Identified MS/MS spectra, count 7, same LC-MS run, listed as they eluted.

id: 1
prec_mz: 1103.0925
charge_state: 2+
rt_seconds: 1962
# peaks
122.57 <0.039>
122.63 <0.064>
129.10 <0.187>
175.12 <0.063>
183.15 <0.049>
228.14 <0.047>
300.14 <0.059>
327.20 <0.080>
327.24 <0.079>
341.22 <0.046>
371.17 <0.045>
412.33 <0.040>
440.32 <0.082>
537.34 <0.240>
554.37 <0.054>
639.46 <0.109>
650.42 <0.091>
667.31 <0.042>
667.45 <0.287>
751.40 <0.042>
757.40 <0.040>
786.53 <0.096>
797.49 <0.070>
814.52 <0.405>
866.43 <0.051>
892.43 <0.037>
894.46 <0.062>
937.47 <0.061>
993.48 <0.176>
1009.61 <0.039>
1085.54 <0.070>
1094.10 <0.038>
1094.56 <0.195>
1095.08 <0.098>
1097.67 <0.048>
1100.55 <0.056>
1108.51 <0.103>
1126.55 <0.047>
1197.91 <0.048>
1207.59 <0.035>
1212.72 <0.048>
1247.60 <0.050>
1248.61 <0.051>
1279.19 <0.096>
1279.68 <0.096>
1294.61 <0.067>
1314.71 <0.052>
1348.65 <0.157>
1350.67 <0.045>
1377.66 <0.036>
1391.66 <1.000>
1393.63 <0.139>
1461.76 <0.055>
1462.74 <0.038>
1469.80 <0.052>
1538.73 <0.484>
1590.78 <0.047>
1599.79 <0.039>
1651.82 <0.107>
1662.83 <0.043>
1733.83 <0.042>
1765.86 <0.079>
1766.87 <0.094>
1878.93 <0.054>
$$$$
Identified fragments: 1391.66 [y(13)+], 1538.73 [y(14)+], 814.52 [b(7)+], 667.45 [b(6)+], 537.34 [b(5)-NH3+], 1094.56 [precursor-NH3++], 993.48 [y(9)+], 639.46 [a(6)+], 1651.82 [y(15)+], 1108.51 [y(10)+], 786.53 [a(7)+], 1766.87 [y(16)+ M+1], 650.42 [b(6)-NH3+], 440.32 [b(4)+], 327.20 [internal VLN], 1765.86 [y(16)+], 327.24 [b(3)+], 797.49 [b(7)-NH3+], 1294.61 [y(12)+], 175.12 [y(1)+], 1878.93 [y(17)+], 554.37 [b(5)+], 1097.67 [b(10)+], 1212.72 [b(11)+], 228.14 [internal LN], 341.22 [internal LNI], 1094.10 [precursor-H2O++], 892.43 [y(8)+], 1207.59 [y(11)+]
Candidate: KVVLNIFPSVDTGTC[+71.0371]AQSVR
Assignment confidence: 0.90
Species: Cellulophaga lytica

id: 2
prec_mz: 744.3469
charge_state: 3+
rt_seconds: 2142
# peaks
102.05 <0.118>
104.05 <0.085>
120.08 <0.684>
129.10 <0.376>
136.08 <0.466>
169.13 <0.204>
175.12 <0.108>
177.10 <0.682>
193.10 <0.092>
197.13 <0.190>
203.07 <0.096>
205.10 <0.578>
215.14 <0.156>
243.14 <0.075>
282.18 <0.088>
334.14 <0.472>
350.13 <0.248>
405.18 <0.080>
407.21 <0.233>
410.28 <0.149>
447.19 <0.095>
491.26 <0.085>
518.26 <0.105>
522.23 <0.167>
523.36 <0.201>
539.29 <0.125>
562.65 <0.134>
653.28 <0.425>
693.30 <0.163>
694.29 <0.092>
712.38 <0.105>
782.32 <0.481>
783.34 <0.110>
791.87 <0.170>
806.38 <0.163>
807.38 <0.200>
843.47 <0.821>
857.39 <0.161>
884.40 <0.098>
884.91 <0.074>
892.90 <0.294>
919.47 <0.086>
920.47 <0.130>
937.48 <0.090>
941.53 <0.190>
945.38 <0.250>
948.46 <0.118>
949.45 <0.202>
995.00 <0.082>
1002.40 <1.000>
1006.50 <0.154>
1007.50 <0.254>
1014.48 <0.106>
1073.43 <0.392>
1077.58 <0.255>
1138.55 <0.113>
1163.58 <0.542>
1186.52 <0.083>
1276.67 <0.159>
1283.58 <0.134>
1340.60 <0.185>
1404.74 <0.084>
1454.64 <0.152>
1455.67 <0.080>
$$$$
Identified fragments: 1002.40 [y(8)+], 120.08 [imm F], 177.10 [a(2)+], 205.10 [b(2)+], 782.32 [y(6)+], 334.14 [b(3)+], 136.08 [imm Y], 653.28 [y(5)+], 1073.43 [y(9)+], 892.90 [y(16)++], 945.38 [y(7)+], 350.13 [internal GYE], 407.21 [y(3)+], 949.45 [y(17)++], 1340.60 [y(12)+], 791.87 [y(14)++], 522.23 [y(4)+], 857.39 [y(15)++], 215.14 [internal EI-CO], 1454.64 [y(13)+], 1283.58 [y(11)+], 948.46 [b(9)+], 102.05 [imm E], 175.12 [y(1)+], 518.26 [b(5)+], 884.40 [y(16)-NH3++], 282.18 [internal PLA], 104.05 [imm M], 1186.52 [y(10)+], 243.14 [internal EI]
Candidate: GFEIAMKNGPLAGYEMDTMR
Assignment confidence: 0.99
Formula: C96H151N25O30S3 | Share of listed intensity explained: 59% | Bonds covered: 17 of 19 | Species: Cellulophaga lytica | Stretches of unproven order: G1-F2, T18-M19

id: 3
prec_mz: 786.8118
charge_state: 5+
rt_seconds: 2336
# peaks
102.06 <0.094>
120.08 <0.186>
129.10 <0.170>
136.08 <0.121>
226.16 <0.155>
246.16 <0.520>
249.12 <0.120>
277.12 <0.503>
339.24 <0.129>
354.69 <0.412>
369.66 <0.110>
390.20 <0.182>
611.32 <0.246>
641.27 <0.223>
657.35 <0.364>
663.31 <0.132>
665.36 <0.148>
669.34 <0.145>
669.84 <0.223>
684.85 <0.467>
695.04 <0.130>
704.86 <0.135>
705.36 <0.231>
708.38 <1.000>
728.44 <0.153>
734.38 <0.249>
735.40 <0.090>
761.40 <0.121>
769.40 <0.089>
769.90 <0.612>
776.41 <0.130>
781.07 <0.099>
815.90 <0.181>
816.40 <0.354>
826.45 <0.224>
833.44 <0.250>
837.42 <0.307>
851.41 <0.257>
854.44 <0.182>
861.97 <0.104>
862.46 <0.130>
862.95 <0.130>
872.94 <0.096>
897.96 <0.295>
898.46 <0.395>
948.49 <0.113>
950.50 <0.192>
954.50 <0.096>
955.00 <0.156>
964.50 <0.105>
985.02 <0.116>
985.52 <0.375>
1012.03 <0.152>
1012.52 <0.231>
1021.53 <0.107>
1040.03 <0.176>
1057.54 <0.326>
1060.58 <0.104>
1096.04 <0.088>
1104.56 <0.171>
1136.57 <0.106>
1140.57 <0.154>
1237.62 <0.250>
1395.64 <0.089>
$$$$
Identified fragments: 769.90 [b(15)++], 684.85 [b(13)++], 898.46 [y(16)++ M+1], 837.42 [y(7)-NH3+], 897.96 [y(16)++], 1237.62 [y(11)+], 833.44 [y(15)++], 734.38 [b(14)++], 611.32 [b(12)++], 1012.52 [y(9)+], 826.45 [b(16)++], 120.08 [imm F], 854.44 [y(7)+], 1040.03 [y(19)++], 1104.56 [y(20)++], 129.10 [y(1)-H2O+], 955.00 [b(19)++], 1140.57 [y(10)+], 1012.03 [b(20)++], 776.41 [y(14)++], 862.46 [b(17)++ M+1], 136.08 [imm Y], 861.97 [b(17)++], 954.50 [y(17)++], 102.06 [imm E], 1096.04 [y(20)-NH3++]
Candidate: LTHDKTPGTVGNFVALAEGNLENSVKPQGTPYYNGLK
Assignment confidence: 0.90
Formula: C175H273N47O56 | Share of listed intensity explained: 41% | Bonds covered: 16 of 36 | Species: Cellulophaga lytica | Stretches of unproven order: L1-N12, S24-K26, G29-T30, P31-K37
Probable second peptide in the scan: HVSMDAPLIDGEDSNLYDVLR, 3+, precursor 787.05. Ions: 641.27 [b(6)+], 665.36 [y(5)+], 851.41 [b(8)+], 964.50 [b(9)+], 1395.64 [y(12)+]

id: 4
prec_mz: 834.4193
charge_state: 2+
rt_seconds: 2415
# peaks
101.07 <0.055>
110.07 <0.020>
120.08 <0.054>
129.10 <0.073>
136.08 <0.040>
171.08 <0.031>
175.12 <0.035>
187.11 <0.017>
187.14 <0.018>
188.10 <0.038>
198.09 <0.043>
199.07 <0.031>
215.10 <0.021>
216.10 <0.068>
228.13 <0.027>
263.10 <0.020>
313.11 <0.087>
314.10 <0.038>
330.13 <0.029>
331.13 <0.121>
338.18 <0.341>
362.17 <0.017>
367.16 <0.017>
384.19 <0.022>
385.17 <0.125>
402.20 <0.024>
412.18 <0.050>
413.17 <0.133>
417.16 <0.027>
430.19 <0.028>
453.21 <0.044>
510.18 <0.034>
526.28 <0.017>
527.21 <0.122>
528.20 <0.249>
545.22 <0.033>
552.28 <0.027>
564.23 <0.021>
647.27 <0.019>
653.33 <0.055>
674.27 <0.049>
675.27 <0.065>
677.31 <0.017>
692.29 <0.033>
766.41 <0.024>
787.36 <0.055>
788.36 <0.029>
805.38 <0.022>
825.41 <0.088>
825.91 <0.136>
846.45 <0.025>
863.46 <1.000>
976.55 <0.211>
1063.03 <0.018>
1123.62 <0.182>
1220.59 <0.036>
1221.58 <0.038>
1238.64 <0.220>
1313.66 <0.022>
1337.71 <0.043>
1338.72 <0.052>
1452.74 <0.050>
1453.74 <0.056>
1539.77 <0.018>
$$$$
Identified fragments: 863.46 [y(7)+], 338.18 [y(2)+], 528.20 [b(5)-NH3+], 1238.64 [y(10)+], 976.55 [y(8)+], 1123.62 [y(9)+], 825.91 [precursor-H2O++ M+1], 413.17 [b(4)-NH3+], 527.21 [b(5)-H2O+], 331.13 [b(3)+], 825.41 [precursor-H2O++], 313.11 [b(3)-H2O+], 216.10 [b(2)+], 675.27 [b(6)-NH3+], 1453.74 [y(12)+ M+1], 101.07 [a(1)+], 653.33 [y(5)+], 787.36 [b(7)-H2O+], 120.08 [imm F], 1338.72 [y(11)+ M+1], 412.18 [b(4)-H2O+], 1452.74 [y(12)+], 674.27 [b(6)-H2O+], 453.21 [y(3)+], 198.09 [b(2)-H2O+], 1337.71 [y(11)+], 136.08 [imm Y], 314.10 [b(3)-NH3+], 188.10 [a(2)+], 175.12 [y(1)+], 545.22 [b(5)+], 692.29 [b(6)+], 199.07 [b(2)-NH3+], 330.13 [internal DVD], 430.19 [b(4)+], 552.28 [y(4)+], 417.16 [internal SDVD], 766.41 [y(6)+], 402.20 [a(4)+], 805.38 [b(7)+], 215.10 [internal DV], 263.10 [internal DF], 1539.77 [y(13)+], 526.28 [internal PLTVD], 187.11 [internal DV-CO], 362.17 [internal VDF]
Candidate: QSDVDFLPLTVDYR
Assignment confidence: 0.99
Formula: C75H114N18O25 | Share of listed intensity explained: 88% | Bonds covered: 13 of 13 | Species: Cellulophaga lytica | Stretches of unproven order: none

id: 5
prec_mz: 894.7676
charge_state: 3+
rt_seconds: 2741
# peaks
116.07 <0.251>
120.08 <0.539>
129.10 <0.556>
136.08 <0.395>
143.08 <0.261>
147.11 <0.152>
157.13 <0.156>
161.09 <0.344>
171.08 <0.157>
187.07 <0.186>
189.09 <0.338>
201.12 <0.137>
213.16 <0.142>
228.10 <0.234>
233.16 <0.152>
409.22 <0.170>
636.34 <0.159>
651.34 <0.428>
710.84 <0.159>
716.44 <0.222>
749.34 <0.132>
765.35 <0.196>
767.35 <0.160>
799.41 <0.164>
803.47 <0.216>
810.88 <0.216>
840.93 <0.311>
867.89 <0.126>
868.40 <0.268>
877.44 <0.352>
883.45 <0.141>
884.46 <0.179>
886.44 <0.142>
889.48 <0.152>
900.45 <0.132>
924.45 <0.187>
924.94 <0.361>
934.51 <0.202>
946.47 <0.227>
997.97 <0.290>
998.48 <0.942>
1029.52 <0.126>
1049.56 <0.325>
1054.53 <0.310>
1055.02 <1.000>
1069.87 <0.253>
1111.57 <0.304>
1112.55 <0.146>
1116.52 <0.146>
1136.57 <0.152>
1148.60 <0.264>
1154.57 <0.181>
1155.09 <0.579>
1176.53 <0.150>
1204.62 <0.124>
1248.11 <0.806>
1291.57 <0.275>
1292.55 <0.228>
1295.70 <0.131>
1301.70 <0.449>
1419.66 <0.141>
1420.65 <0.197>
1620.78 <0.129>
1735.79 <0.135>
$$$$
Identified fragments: 120.08 [imm F], 136.08 [imm Y], 924.94 [y(15)++ M+1], 161.09 [a(2)+], 189.09 [b(2)+], 1054.53 [y(17)++], 997.97 [y(16)++], 1291.57 [y(10)+], 228.10 [b(3)-H2O+], 946.47 [y(7)+], 1420.65 [y(11)+ M+1], 924.45 [y(15)++], 1154.57 [y(19)++], 409.22 [y(3)+], 799.41 [y(6)+], 636.34 [y(5)+], 171.08 [b(2)-H2O+], 1176.53 [y(9)+], 1419.66 [y(11)+], 867.89 [y(14)++]
Candidate: STGESILFIDSLKDDDFYNLYAR
Assignment confidence: 0.99
Formula: C121H180N28O41 | Share of listed intensity explained: 29% | Bonds covered: 13 of 22 | Species: Cellulophaga lytica | Stretches of unproven order: S1-T2, G3-E4, S5-I6, D10-L12, N19-L20, Y21-R23

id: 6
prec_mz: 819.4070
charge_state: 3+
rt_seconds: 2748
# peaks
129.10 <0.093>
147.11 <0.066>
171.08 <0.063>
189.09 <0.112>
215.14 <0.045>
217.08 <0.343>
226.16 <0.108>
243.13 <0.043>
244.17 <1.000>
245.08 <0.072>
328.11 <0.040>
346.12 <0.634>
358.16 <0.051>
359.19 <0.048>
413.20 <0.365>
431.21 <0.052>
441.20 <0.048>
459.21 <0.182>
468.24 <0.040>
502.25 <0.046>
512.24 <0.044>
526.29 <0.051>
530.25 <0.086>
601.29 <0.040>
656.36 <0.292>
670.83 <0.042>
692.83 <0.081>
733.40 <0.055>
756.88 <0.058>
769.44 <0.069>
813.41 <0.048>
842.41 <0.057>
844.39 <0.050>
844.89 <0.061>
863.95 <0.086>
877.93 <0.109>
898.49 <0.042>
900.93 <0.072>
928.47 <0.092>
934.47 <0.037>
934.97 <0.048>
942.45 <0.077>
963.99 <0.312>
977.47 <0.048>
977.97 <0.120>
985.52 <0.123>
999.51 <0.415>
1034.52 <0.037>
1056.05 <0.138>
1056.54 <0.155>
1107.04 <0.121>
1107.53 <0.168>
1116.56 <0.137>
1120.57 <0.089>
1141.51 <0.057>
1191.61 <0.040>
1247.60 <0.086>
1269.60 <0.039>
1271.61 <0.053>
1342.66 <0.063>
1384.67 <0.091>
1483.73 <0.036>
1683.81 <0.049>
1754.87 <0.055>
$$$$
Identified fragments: 244.17 [y(2)+], 346.12 [b(3)+], 999.51 [y(18)++], 413.20 [internal PSLD], 217.08 [b(2)+], 963.99 [y(17)++], 656.36 [y(6)+], 459.21 [b(4)+], 1056.05 [y(19)++], 1116.56 [y(10)+], 985.52 [y(9)+], 1107.04 [b(20)++], 189.09 [a(2)+], 226.16 [y(2)-H2O+], 129.10 [y(1)-H2O+], 928.47 [y(16)++], 1384.67 [y(12)+], 1120.57 [y(20)++], 863.95 [y(15)++], 1247.60 [y(11)+], 530.25 [b(5)+], 692.83 [y(12)++], 245.08 [internal DE], 900.93 [b(16)++], 769.44 [y(7)+], 147.11 [y(1)+], 844.89 [b(15)++ M+1], 756.88 [y(13)++], 431.21 [a(4)+], 358.16 [internal DEL], 844.39 [b(15)++], 813.41 [y(14)++], 359.19 [y(3)+], 441.20 [b(4)-H2O+], 502.25 [a(5)+], 215.14 [internal TI], 512.24 [b(5)-H2O+], 243.13 [internal EL], 898.49 [y(8)+], 670.83 [b(12)++], 601.29 [b(6)+], 328.11 [b(3)-H2O+], 1191.61 [b(11)-H2O+]
Candidate: TDELAAETIKHMMSELPSLDPK
Assignment confidence: 0.99
Formula: C105H174N26O37S2 | Share of listed intensity explained: 81% | Bonds covered: 18 of 21 | Species: Cellulophaga lytica | Stretches of unproven order: T1-D2, P17-L19

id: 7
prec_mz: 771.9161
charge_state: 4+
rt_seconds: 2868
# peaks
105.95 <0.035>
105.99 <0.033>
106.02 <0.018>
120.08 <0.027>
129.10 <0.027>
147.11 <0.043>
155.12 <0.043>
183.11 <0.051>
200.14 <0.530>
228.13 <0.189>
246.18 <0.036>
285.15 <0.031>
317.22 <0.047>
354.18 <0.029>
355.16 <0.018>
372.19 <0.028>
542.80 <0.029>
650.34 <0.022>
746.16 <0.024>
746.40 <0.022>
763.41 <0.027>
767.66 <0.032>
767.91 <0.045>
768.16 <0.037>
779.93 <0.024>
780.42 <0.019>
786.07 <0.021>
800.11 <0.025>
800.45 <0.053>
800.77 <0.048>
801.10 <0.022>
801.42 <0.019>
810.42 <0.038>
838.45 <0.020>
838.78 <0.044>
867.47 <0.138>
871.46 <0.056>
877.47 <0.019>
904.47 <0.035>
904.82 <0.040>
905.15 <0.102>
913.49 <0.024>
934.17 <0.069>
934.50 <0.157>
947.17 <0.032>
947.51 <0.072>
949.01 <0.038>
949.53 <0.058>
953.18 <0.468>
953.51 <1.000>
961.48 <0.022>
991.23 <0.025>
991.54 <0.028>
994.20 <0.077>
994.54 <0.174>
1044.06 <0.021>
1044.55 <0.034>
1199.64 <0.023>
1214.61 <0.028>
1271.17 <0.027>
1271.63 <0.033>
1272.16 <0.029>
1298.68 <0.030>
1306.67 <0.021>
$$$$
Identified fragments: 953.51 [y(26)+++ M+1], 200.14 [a(2)+], 953.18 [y(26)+++], 228.13 [b(2)+], 934.50 [b(18)-H2O++], 867.47 [y(23)+++], 905.15 [y(24)+++], 947.51 [b(26)+++ M+1], 934.17 [y(25)+++], 800.45 [y(21)+++ M+1], 317.22 [y(3)+], 767.91 [precursor-NH3++++ M+1], 838.78 [y(22)+++ M+1], 147.11 [y(1)+], 949.01 [y(17)++], 768.16 [precursor-NH3++++ M+2], 246.18 [y(2)+], 767.66 [precursor-NH3++++], 947.17 [b(26)+++], 285.15 [b(3)+], 1298.68 [y(11)+], 354.18 [b(4)-H2O+], 542.80 [y(9)++], 372.19 [b(4)+], 120.08 [imm F], 129.10 [y(1)-H2O+], 800.11 [y(21)+++], 779.93 [y(13)++], 1199.64 [y(10)+], 838.45 [y(22)+++], 355.16 [b(4)-NH3+]
Candidate: NLGSISDMTRLPGALFIVDTMREHIAVK
Assignment confidence: 0.99
Formula: C135H226N38O40S2 | Share of listed intensity explained: 74% | Bonds covered: 14 of 27 | Species: Cellulophaga lytica | Stretches of unproven order: N1-L2, M8-L11, P12-L15, F16-I17, T20-I25

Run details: The study covers Cellulophaga lytica and Pseudosulfitobacter pseudonitzschiae. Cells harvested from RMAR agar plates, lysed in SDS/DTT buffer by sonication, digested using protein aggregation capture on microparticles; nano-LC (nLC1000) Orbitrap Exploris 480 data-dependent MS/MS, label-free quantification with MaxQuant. The sample: material: cells from agar colonies; medium: RMAR agar (1.2% agar). Protease used: trypsin. Note that the data were acquired on Orbitrap Exploris 480 with HCD fragmentation.